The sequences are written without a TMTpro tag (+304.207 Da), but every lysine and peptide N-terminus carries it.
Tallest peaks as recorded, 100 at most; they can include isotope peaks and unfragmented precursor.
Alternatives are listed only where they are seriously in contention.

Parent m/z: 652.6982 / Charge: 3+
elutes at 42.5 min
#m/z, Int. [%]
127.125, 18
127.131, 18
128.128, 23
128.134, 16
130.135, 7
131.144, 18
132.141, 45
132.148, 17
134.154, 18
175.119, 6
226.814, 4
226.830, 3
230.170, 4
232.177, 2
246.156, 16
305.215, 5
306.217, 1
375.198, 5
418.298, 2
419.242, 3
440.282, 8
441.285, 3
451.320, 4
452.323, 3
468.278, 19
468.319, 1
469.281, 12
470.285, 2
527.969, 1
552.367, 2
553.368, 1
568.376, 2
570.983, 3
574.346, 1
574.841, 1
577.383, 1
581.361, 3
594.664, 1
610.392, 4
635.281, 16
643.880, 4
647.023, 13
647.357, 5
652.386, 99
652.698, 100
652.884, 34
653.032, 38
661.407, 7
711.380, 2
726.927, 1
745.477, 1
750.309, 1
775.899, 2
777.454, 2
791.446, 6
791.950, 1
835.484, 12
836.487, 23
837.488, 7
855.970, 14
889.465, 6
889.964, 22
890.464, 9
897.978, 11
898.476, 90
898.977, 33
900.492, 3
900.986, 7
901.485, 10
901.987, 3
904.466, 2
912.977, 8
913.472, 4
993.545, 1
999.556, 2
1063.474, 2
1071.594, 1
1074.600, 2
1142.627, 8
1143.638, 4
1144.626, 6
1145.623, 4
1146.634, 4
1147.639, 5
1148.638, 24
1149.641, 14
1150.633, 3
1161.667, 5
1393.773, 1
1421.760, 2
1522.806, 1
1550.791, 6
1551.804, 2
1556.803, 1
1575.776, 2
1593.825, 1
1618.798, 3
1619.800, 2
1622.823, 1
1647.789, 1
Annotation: 175.119 = y1 +R, 246.156 = y2 +A, 375.198 = y3 +E, 635.281 = y5 +ME, 750.309 = y6 +D, 1063.474 = y9 +IEA, 568.376 = b4²⁺, 661.407 = b6²⁺ +AD, 726.927 = b7²⁺ +M, 791.446 = b8²⁺ +E, 855.970 = b9²⁺ +E, 647.023 = precursor-NH3³⁺, 652.698 = precursor³⁺, 305.215 = cleaved tag, 127.125 = reporter, 127.131 = reporter, 128.128 = reporter, 128.134 = reporter, 130.135 = reporter, 131.144 = reporter, 132.141 = reporter, 132.148 = reporter, 134.154 = reporter, 306.217 = cleaved tag+i, 647.357 = precursor-NH3³⁺+i, 653.032 = precursor³⁺+i, 791.950 = b8²⁺+i
Interpretation: KRIEADMEEAR
Match confidence: very strong
Calculated mass: 1955.0755 Da; Precursor mass error: -1.4 ppm; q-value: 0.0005; Source protein: Disulfide interchange protein (Bd0789, Q6MPQ8); Position in protein: 212-222; Residues whose order the peaks leave open: K1-R2, I3-E4

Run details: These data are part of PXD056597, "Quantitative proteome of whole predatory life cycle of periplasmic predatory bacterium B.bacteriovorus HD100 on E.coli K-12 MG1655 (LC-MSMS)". This sample is of Bdellovibrio bacteriovorus HD100 origin. Conditions of this sample: strain: HD100 and K-12 MG1655; material: cell pellet; genotype: wild type; medium: Ca/HEPES buffer. Digest: trypsin. The data come from Orbitrap Fusion Lumos.